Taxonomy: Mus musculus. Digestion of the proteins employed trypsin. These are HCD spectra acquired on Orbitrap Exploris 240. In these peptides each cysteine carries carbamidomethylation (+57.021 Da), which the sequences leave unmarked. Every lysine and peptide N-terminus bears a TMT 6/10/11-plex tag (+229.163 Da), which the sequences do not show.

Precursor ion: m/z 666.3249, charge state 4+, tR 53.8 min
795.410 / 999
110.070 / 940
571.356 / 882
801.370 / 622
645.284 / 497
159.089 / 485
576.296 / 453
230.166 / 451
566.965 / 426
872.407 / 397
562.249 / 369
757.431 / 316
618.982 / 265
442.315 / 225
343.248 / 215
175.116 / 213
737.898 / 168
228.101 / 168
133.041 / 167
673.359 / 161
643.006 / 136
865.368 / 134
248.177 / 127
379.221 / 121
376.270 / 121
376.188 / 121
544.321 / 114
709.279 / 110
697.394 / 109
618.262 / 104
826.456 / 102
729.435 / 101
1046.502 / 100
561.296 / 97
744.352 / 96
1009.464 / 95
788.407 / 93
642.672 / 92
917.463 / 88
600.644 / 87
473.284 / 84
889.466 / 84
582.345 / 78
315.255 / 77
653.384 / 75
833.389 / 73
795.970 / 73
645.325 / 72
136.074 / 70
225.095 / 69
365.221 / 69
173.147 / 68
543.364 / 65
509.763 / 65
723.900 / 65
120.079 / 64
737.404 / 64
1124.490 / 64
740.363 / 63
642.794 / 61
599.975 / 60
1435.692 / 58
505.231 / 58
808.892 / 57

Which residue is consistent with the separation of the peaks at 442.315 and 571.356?
The spacing comes out at 129.041. That corresponds to glutamate (E), residue mass 129.043.

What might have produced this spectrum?
LVEWCEAKDHAGVM[+15.9949]GESNR 0.99

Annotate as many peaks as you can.
175.116 is y(1) +R | 376.188 is y(3) +SN | 505.231 is y(4) +E | 562.249 is y(5) +G | 709.279 is y(6) +M[+15.9949] | 865.368 is y(8) +GV | 808.892 is y(13)^2 | 343.248 is b(1) +L | 442.315 is b(2) +V | 571.356 is b(3) +E | 757.431 is b(4) +W | 917.463 is b(5) +C | 1046.502 is b(6) +E | 737.898 is b(8)^2 +AK | 795.410 is b(9)^2 +D | 576.296 is b(10)^3 +H | 599.975 is b(11)^3 +A | 618.982 is b(12)^3 +G | 645.284 is y(6)-64 | 744.352 is y(7)-64 | 801.370 is y(8)-64 | 872.407 is y(9)-64 | 1009.464 is y(10)-64 | 1124.490 is y(11)-64 | 315.255 is a(1) | 543.364 is a(3) | 729.435 is a(4) | 889.466 is a(5) | 473.284 is int KD | 544.321 is int AKD | 673.359 is int EAKD | 110.070 is immonium H | 133.041 is immonium C(cam) | 159.089 is immonium W | 230.166 is cleaved tag

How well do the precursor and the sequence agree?
Expected m/z 666.3334; deviation -12.8 ppm.

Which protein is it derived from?
Rap1 GTPase-GDP dissociation stimulator 1 (Rap1gds1, E9Q912), residues 450 to 468 (not unique: other genes encoding it, 1).

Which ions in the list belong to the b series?
b1, b2, b3, b4, b5, b6, b8, b9, b10, b11 and b12.